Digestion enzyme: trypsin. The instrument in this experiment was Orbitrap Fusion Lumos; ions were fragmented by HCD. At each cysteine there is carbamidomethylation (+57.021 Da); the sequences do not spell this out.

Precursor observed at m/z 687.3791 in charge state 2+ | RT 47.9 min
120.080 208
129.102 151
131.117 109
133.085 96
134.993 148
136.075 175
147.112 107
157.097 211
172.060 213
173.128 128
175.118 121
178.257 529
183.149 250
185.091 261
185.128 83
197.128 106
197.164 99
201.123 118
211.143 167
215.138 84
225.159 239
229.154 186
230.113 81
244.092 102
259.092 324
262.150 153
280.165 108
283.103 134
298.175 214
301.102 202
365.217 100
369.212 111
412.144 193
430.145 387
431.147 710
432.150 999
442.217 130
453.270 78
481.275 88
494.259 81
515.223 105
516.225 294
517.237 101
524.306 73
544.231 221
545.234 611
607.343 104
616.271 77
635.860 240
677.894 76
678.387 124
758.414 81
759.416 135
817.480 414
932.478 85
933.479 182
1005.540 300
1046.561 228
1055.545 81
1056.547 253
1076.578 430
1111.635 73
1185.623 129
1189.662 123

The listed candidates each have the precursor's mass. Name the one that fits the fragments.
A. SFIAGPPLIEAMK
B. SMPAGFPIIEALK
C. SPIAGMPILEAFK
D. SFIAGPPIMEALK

Answer: C (SPIAGMPILEAFK). Totals of matched b and y ions: 1 for A, 1 for B, 11 for C and 1 for D.

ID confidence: 99%
Labelled peaks:
Imm-F	120.080
y1-H2O	129.102
y1	147.112
a2	157.097
b2	185.091
b3-H2O	280.165
b3	298.175
y3	365.217
b4	369.212
internal PILE	453.270
y4	494.259
internal PILEA	524.306
y5	607.343
y7	817.480
y9	1005.540
y10	1076.578
y11	1189.662